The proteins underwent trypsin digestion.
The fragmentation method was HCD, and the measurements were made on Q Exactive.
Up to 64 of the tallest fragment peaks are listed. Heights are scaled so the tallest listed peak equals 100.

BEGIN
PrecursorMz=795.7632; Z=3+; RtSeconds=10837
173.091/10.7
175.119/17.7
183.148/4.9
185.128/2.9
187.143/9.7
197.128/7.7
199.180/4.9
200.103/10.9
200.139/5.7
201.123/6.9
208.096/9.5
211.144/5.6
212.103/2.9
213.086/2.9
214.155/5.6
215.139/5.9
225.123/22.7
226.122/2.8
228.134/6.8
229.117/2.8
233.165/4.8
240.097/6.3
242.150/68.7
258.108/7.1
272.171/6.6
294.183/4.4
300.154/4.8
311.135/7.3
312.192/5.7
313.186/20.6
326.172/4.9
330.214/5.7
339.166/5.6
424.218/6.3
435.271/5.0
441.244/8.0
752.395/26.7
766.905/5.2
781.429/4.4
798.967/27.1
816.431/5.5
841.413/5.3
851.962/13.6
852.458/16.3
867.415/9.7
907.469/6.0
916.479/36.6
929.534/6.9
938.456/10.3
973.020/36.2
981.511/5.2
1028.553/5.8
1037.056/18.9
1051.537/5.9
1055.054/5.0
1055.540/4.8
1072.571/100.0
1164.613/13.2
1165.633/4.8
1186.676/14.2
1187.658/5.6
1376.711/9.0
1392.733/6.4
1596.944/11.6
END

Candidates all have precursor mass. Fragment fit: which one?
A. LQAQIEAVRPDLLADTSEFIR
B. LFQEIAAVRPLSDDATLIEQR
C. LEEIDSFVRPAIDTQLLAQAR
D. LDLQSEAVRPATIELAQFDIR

Answer: A
b and y ions matched: 19 for A, 1 for B, 1 for C and 2 for D.

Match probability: 99%
Ions assigned: y(1)+ (175.119), y(3)+ (435.271), y(5)++ (326.172), y(6)+ (752.395), y(7)+ (867.415), y(8)+ (938.456), y(9)+ (1051.537), y(10)+ (1164.613), y(12)+ (1376.711), y(13)++ (766.905), y(14)++ (816.431), y(15)++ (851.962), y(16)++ (916.479), y(17)++ (973.020), y(18)++ (1037.056), y(19)++ (1072.571), b(2)+ (242.150), b(3)+ (313.186), b(4)+ (441.244), y(16)-H2O++ (907.469), b(2)-NH3+ (225.123), b(4)-NH3+ (424.218), a(2)+ (214.155), LA internal (185.128), QA internal (200.103), DL-CO internal (201.123), PD internal (213.086), DL internal (229.117), EAV internal (300.154), y(15)++ M+1 (852.458)